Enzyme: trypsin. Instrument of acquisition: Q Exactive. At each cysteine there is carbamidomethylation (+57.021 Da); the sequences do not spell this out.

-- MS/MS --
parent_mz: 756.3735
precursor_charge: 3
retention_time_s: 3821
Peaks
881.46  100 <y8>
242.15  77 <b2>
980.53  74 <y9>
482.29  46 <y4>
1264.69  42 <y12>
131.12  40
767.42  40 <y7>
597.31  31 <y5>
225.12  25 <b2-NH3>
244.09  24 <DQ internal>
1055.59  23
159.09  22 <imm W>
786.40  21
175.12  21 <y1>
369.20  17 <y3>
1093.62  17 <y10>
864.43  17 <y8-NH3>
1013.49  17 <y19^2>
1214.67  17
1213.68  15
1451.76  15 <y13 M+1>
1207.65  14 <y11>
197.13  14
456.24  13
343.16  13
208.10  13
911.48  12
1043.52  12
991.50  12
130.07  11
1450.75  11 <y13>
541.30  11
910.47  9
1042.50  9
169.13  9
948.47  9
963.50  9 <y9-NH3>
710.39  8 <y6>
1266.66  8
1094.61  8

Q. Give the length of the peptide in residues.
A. The peptide is 21 residues long.

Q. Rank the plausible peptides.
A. LQMGGSDQWGNIVNGIDLGHR
ID confidence: very strong

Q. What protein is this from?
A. Tyrosine--tRNA ligase (tyrS, Q57DI5), residues 195 to 215.